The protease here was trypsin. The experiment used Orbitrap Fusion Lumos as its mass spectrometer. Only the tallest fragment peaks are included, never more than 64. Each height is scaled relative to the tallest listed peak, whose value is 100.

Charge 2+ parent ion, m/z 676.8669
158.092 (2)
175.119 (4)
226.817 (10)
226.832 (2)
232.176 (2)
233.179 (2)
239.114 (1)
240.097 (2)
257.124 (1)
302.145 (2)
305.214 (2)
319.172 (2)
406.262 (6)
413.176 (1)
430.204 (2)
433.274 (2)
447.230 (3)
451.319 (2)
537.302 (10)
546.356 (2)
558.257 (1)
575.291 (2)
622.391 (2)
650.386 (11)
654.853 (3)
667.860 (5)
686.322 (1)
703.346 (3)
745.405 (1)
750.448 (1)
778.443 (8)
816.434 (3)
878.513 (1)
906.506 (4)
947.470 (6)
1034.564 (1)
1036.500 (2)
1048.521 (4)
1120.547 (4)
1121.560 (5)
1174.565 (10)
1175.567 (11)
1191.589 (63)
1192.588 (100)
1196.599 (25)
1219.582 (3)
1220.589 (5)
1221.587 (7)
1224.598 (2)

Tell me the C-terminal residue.
Arginine, symbol R.

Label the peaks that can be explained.
175.119 y1 +R, 319.172 y3 +GS, 447.230 y4 +Q, 575.291 y5 +Q, 703.346 y6 +Q, 816.434 y7 +L, 947.470 y8 +M, 406.262 b1 +(+304.21)-T, 537.302 b2 +M, 650.386 b3 +L, 778.443 b4 +Q, 906.506 b5 +Q, 1034.564 b6 +Q, 158.092 y1-NH3, 302.145 y3-NH3, 430.204 y4-NH3, 558.257 y5-NH3, 686.322 y6-NH3, 622.391 a3, 750.448 a4, 878.513 a5, 667.860 parent-H2O^2, 305.214 whole tag

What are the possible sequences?
(+304.21)-TMLQQQGSR (99%)

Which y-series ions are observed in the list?
y1, y3, y4, y5, y6, y7 and y8.

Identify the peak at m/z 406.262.
What appears at m/z 406.262 is b1, namely the first residue (T), charge 1+.